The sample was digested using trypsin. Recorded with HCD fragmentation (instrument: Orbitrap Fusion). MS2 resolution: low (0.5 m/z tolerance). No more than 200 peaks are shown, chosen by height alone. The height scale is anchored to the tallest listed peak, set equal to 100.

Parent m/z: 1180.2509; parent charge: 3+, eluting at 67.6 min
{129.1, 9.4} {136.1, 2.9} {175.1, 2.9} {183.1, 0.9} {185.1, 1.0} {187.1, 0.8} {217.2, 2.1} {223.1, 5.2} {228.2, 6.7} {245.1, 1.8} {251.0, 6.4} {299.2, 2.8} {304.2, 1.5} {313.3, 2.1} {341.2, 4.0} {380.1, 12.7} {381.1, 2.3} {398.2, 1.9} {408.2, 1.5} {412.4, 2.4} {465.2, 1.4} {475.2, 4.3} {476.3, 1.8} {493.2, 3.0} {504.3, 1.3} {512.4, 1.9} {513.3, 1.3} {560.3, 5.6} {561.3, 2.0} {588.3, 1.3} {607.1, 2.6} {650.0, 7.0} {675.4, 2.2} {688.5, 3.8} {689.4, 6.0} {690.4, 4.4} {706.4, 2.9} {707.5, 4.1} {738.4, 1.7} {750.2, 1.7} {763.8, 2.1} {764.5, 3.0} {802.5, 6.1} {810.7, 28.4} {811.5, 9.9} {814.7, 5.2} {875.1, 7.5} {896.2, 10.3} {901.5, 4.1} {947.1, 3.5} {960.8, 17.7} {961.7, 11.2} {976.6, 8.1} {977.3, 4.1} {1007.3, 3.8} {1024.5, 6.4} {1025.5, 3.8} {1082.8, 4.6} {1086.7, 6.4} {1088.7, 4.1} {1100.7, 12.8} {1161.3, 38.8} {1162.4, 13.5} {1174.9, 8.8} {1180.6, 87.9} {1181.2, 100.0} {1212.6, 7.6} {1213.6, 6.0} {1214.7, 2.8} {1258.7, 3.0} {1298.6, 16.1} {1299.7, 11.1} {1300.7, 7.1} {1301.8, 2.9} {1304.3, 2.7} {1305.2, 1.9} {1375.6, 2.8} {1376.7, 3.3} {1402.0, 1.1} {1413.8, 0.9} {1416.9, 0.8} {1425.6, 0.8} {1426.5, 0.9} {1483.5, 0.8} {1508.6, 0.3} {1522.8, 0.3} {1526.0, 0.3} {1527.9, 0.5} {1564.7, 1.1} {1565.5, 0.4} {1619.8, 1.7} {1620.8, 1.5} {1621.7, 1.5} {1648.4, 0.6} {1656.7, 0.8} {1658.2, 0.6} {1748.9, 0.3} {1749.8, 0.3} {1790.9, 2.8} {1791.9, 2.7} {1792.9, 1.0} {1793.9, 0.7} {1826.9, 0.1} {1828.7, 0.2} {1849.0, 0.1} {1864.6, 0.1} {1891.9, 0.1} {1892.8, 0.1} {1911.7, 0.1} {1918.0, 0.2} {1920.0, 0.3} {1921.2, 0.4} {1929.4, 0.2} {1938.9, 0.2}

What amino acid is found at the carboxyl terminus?
Arginine, symbol R.

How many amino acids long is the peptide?
Number of residues: 29.

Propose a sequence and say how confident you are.
VKAIYDIERPDLITYEPFYTSGYEDKQER
Estimated confidence: 0.99

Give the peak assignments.
175.1 → y1+
304.2 → y2+
560.3 → y4+
675.4 → y5+
1024.5 → y8+
1212.6 → y10+
1375.6 → y11+
688.5 → y11++
1619.8 → y13+
810.7 → y13++
1748.9 → y14+
875.1 → y14++
1304.3 → y21++
228.2 → b2+
299.2 → b3+
412.4 → b4+
1088.7 → b9+
1413.8 → b12+
707.5 → b12++
814.7 → b14++
1790.9 → b15+
896.2 → b15++
1920.0 → b16+
960.8 → b16++
1082.8 → b18++
136.1 → imm. Y
561.3 → y4+ 13C
1025.5 → y8+ 13C
1213.6 → y10+ 13C
1620.8 → y13+ 13C
1749.8 → y14+ 13C
1791.9 → b15+ 13C

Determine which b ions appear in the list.
b2, b3, b4, b9, b12, b14, b15, b16 and b18.

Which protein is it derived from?
Actin-binding LIM protein 1 (Ablim1, Q8K4G5), residues 436 to 464.

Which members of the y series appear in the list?
y1, y2, y4, y5, y8, y10, y11, y13, y14 and y21.

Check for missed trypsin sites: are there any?
Cleavage was missed after K2 and K26, for a total of 2.